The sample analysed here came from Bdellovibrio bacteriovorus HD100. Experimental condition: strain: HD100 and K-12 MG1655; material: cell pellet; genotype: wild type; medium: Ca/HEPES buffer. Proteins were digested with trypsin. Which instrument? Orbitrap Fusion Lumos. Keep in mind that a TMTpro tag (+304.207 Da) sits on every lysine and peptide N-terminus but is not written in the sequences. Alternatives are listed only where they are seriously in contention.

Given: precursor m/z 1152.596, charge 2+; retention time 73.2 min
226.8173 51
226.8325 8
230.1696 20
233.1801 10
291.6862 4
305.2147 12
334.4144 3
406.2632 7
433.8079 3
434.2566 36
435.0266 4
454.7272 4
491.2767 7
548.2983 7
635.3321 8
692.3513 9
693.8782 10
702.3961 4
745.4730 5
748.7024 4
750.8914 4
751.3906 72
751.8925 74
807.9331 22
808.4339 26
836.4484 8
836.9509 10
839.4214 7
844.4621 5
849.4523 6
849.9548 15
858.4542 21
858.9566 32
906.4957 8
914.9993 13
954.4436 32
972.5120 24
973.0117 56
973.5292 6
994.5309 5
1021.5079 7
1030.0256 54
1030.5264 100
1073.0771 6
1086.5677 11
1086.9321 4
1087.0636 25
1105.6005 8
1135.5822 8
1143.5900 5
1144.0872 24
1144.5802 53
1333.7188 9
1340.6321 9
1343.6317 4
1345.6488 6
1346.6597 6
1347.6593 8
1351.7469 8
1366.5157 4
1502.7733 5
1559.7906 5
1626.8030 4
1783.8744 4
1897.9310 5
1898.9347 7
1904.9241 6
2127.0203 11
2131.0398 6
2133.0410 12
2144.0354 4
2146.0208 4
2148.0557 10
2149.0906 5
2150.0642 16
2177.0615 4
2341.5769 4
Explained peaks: {"434.26": "b1 +E", "491.28": "b2 +G", "548.30": "b3 +G", "635.33": "b4 +S", "692.35": "b5 +G", "839.42": "b6 +F", "954.44": "b7 +D", "693.88": "b8^2 +K", "751.39": "b9^2 +D", "807.93": "b10^2 +I", "858.45": "b11^2 +T", "915.00": "b12^2 +L", "972.51": "b13^2 +D", "1030.03": "b14^2 +D", "1086.57": "b15^2 +L", "1333.72": "y9-NH3", "849.45": "b11-H2O^2", "1021.51": "b14-NH3^2", "406.26": "a1", "1143.59": "prec-H2O^2", "1144.09": "prec-NH3^2", "305.21": "whole tag", "751.89": "b9^2 13C", "808.43": "b10^2 13C", "858.96": "b11^2 13C", "973.01": "b13^2 13C", "1030.53": "b14^2 13C", "1087.06": "b15^2 13C", "1144.58": "prec-NH3^2 13C"}
Sequences that fit:
* EGGSGFDKDITLDDLN: 0.99
Elemental formula: C87[13C]14H160N20[15N]4O36
Cleavages seen: 15 of 15
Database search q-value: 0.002